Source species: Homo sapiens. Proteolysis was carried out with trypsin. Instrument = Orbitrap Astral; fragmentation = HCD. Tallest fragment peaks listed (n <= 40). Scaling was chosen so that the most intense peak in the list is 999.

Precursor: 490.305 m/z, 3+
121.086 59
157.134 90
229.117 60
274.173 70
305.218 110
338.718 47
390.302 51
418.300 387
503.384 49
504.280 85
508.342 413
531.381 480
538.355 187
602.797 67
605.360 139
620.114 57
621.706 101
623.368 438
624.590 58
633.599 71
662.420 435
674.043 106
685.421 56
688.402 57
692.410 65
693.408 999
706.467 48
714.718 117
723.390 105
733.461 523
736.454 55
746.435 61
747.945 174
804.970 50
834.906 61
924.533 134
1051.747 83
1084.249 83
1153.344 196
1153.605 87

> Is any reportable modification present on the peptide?
Yes, the peptide has a TMTpro tag on the N-terminus, deamidation on N6 and a TMTpro tag on K8.

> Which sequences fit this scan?
(tmtpro)-ILMAIN(deam)GK(tmtpro), 99%

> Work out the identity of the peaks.
y_2: 508.342
y_3: 623.368
y_4: 736.454
b_1: 418.300
b_2: 531.381
b_3: 662.420
b_4: 733.461
y_3-H2O: 605.360
a_1: 390.302
a_2: 503.384
int. IN(deam): 229.117

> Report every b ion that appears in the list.
b1, b2, b3 and b4.

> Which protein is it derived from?
Membrane-associated progesterone receptor component 1 (PGRMC1, O00264), residues 89 to 96.

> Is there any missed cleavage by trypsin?
The peptide contains none.

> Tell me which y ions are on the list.
y2, y3 and y4.